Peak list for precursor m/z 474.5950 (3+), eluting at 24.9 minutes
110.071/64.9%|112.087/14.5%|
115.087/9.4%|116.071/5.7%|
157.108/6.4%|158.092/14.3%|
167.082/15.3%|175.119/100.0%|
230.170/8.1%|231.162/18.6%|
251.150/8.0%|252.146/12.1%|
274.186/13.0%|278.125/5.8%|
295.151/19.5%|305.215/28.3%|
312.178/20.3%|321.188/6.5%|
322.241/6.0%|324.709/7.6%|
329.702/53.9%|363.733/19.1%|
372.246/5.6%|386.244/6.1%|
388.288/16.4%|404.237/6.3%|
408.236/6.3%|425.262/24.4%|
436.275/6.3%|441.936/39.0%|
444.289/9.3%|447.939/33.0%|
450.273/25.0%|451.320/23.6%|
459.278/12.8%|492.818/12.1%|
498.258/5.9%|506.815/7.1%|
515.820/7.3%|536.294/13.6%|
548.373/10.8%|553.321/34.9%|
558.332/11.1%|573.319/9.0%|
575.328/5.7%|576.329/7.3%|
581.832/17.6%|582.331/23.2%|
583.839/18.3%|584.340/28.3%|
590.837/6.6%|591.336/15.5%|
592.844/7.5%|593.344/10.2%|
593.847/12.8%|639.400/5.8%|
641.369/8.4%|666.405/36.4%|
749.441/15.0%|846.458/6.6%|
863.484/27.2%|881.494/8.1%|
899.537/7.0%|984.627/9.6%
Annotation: y1 175.119, immonium H 110.071, b3-98^2 329.702, p-98^3 441.936, y5 666.405, y4 553.321, tag ion 305.215, y7-98 863.484, b5-98^2 450.273, y3 425.262, y2 312.178, y2-17 295.151, b1^2 231.162, y6-98 749.441, immonium R-17 112.087, y1-17 158.092, y4-17 536.294, b2-17 558.332, internal LH 251.150, b6-98^2 506.815, b5-98 899.537, y1-18 157.108, y3-17 408.236, b4-98^2 386.244
Suggested sequence: (tmtpro)-RNT(ph)LQLHR
Estimated confidence: 0.99
Modifications: a TMTpro tag on the N-terminus and phosphorylation on T3
Chemical formula: C51[13C]7H102N19[15N]2O18P
Monoisotopic mass: 1420.7625 Da
Share of listed intensity explained: 57%
Bond coverage: 6 of 7
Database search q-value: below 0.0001
Species: Homo sapiens
Precursor neutral mass: 1420.763 Da

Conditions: The sample was prepared from Homo sapiens. Conditions of this sample: material: cortical organoids. Enzyme: trypsin. Data were collected with HCD fragmentation on Orbitrap Fusion Lumos.